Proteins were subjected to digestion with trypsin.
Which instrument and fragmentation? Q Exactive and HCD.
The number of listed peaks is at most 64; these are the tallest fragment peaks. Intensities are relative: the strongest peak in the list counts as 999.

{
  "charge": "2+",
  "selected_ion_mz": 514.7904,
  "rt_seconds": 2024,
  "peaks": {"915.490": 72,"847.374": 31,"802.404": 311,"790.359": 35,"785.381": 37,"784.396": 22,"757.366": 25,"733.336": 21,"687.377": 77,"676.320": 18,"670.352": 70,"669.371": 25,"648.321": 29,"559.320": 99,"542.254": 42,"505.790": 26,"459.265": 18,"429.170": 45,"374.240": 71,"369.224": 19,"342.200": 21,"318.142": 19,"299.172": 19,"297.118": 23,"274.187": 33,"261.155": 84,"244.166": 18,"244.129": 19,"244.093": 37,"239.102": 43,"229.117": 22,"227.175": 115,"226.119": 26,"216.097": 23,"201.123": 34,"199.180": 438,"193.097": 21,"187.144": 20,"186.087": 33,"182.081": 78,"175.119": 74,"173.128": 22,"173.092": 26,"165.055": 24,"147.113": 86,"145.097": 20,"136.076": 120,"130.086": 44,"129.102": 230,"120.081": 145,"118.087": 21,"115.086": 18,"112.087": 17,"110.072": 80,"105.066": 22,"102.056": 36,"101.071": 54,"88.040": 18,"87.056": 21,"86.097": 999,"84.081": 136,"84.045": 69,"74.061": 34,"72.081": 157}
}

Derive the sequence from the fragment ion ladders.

For the precursor at m/z 514.7904 in charge state 2+, the neutral mass is 1027.566 Da.

y series, C-terminal end first, starting from the mass of water plus a proton (19.018):
y1 147.113: +128.095 = K
y2 261.155: +114.042 = N
y3 374.240: +113.085 = L/I
y5 559.320: +185.080 = perhaps A + N, or G + Q (order unknown)
y6 687.377: +128.057 = Q
y7 802.404: +115.027 = D
y8 915.490: +113.086 = L/I
From the final y ion to the full peptide (MH+): 113.08 = L/I

Start at 1.007 (a proton) and follow the b series from the N-terminus:
b2 227.175: +226.168 = a mass that would fit L/I + L/I
b3 342.200: +115.025 = D

These steps get as far as LLDQ{185.080}LNK, leaving the gaps open. Mass does not tell L from I, so L stands for either.

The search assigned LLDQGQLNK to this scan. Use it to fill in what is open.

Gap 185.080 -> GQ (185.080)
The peptide's calculated mass is 1027.566 Da.

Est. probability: 99%
Ion assignments: Imm-Q-NH3 at 84.05; Imm-K-NH3 at 84.08; Imm-L/I at 86.10; Imm-N at 87.06; Imm-D at 88.04; Imm-Q at 101.07; y1-H2O at 129.10; y1-NH3 at 130.09; y1 at 147.11; internal QG at 186.09; a2 at 199.18; internal LD-CO at 201.12; internal DQ-CO at 216.10; b2 at 227.18; internal LD at 229.12; internal DQ at 244.09; y2-NH3 at 244.13; y2 at 261.16; internal GQL at 299.17; b3 at 342.20; y3 at 374.24; internal DQGQ at 429.17; parent-H2O++ at 505.79; y5 at 559.32; y6-NH3 at 670.35; y6 at 687.38; y7-H2O at 784.40; y7-NH3 at 785.38; y7 at 802.40; y8 at 915.49